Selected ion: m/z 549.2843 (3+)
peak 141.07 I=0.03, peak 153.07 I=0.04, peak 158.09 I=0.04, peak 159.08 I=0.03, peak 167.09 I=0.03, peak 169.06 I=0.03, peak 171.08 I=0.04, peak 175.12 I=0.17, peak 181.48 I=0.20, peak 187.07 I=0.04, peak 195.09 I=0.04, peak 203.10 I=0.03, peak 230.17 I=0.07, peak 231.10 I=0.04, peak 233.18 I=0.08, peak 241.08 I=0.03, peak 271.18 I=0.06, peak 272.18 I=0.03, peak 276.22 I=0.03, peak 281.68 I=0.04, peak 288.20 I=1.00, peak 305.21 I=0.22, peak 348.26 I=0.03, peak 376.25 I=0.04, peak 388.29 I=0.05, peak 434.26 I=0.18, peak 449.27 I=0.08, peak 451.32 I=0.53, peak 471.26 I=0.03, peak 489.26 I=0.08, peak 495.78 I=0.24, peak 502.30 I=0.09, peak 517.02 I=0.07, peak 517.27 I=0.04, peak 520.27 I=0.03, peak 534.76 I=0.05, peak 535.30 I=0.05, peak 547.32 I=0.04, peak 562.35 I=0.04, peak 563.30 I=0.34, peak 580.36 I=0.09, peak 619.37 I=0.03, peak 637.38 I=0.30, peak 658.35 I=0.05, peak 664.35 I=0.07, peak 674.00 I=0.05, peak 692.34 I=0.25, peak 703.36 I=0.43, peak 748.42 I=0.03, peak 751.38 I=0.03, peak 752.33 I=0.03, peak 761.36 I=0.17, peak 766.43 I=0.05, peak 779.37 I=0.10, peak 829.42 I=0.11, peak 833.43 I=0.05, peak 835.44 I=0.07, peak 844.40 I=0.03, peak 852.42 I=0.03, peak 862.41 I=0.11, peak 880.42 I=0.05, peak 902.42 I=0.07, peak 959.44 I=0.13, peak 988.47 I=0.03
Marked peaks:
451.32,y1
580.36,y2
637.38,y3
766.43,y4
434.26,b1
563.30,b2
692.34,b3
779.37,b4
880.42,b5
562.35,y2-H2O
281.68,y2-H2O++
619.37,y3-H2O
748.42,y4-H2O
761.36,b4-H2O
862.41,b5-H2O
535.30,a2
664.35,a3
751.38,a4
852.42,a5
305.21,tag ion
Possible peptides: {"[TMTpro]-EEESTEGEK[TMTpro]": "firm, 99%"}
Calculated monoisotopic mass: 1644.8340 Da
Precursor mass error: -1.8 ppm
Cleavages seen: 8 of 8
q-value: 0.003
From protein: Chromodomain-helicase-DNA-binding protein 4 (Chd4, Q6PDQ2)
Residues: 1566-1574
Residues the ladder does not order: none

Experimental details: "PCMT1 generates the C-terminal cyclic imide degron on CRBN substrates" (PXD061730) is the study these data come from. Species listed for the study: Homo sapiens and Mus musculus. Recorded for this sample: run type: fraction series; material: hippocampus; tmt channels: wild type and Crbn knockout mice (4 each); fraction: 7. Proteins were digested with trypsin. Fragment spectra were generated by HCD and measured on Orbitrap Eclipse.